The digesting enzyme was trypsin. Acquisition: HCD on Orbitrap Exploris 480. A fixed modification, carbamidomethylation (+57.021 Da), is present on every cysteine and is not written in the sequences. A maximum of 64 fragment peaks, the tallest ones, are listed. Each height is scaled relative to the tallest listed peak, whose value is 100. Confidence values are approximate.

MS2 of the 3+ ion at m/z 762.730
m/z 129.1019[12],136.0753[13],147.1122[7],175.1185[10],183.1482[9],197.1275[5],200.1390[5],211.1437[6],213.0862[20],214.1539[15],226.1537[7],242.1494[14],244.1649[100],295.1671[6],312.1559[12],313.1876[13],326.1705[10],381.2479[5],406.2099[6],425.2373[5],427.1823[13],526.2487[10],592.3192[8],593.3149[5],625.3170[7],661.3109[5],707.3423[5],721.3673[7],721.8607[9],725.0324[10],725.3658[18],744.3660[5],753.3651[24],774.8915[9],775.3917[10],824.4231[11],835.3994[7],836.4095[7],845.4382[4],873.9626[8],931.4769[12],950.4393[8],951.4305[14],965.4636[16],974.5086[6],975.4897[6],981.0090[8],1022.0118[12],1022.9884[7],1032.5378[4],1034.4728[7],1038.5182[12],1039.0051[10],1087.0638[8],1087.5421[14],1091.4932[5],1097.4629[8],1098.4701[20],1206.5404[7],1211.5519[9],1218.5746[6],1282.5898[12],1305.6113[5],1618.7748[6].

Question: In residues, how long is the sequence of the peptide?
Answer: 22 residues.

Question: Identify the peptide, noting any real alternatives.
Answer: IPDVDVVVGGHSHSLLSNTDPK [firm, 99%]

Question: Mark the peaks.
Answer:
129.1019	y1-H2O
147.1122	y1
183.1482	a2
211.1437	b2
226.1537	y2-H2O
244.1649	y2
312.1559	PDV internal
326.1705	b3
425.2373	b4
427.1823	PDVD internal
526.2487	PDVDV internal
625.3170	PDVDVV internal
661.3109	y6
725.0324	y21^3
725.3658	y14^2
774.8915	y15^2
775.3917	y15^2 iso1
824.4231	y16^2
873.9626	y17^2
931.4769	y18^2
974.5086	y9
981.0090	y19^2
1022.0118	b20^2
1038.5182	y20^2
1087.0638	y21^2
Another precursor seems to contribute: QLAIM[+15.9949]DQDGFNVR (2+, m/z 761.87): y1 175.1185, b2 242.1494, b3 313.1876, y5 592.3192, y6 707.3423, y7 835.3994, y9 1097.4629